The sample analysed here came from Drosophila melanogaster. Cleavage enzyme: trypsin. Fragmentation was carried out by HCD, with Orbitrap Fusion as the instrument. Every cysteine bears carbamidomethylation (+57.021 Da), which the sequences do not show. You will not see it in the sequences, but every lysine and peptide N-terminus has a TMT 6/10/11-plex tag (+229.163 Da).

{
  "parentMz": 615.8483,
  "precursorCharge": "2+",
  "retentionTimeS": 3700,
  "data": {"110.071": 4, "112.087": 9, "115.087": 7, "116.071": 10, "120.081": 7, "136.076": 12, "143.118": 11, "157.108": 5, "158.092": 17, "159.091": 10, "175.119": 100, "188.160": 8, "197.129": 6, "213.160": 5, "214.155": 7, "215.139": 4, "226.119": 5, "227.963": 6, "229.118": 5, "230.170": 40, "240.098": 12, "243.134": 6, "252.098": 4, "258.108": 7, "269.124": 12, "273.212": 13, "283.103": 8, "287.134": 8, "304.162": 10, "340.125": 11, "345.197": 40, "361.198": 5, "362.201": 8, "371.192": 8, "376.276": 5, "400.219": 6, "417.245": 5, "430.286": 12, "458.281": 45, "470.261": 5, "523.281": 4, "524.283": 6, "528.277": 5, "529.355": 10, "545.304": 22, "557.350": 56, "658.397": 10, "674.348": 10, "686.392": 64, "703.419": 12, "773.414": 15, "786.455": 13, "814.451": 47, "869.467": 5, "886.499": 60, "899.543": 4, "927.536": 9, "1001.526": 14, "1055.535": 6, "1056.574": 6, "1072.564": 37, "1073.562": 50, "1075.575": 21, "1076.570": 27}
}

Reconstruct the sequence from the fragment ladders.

With a charge of 2+, the precursor at m/z 615.8483 amounts to 1229.682 Da as a neutral molecule.

For the y series, read from the C-terminus and start from water plus a proton (19.018):
y1 175.119: +156.101 = R
y2 304.162: +129.043 = E
y3 417.245: +113.083 = L/I
y4 545.304: +128.059 = Q
y5 674.348: +129.044 = E
y6 773.414: +99.066 = V
y7 886.499: +113.085 = L/I
From the last y ion to the intact peptide (MH+): 344.19 = D with the terminal +229.16

b series (read from the N-terminus; start 1.007, a proton):
b1 345.197: +344.190 = D with the terminal +229.16
b2 458.281: +113.084 = L/I
b3 557.350: +99.069 = V
b4 686.392: +129.042 = E
b5 814.451: +128.059 = Q
b6 927.536: +113.085 = L/I
b7 1056.574: +129.038 = E
How far from the last b ion to MH+ minus water? 156.10 = R

Match: DLVEQLER, calculated mass 1229.682 Da. The mass differences alone cannot distinguish L from I.

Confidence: confident
Fragment matches:
112.087,imm. R-NH3
157.108,y1-H2O
158.092,y1-NH3
175.119,y1
213.160,int. LV
215.139,int. LE-CO
229.118,int. VE
230.170,whole tag
240.098,int. EQ-H2O
243.134,int. LE
258.108,int. EQ
287.134,y2-NH3
304.162,y2
345.197,b1
371.192,int. EQL
400.219,y3-NH3
417.245,y3
430.286,a2
458.281,b2
470.261,int. LVEQ
528.277,y4-NH3
529.355,a3
545.304,y4
557.350,b3
658.397,a4
674.348,y5
686.392,b4
773.414,y6
786.455,a5
814.451,b5
869.467,y7-NH3
886.499,y7
899.543,a6
927.536,b6
1056.574,b7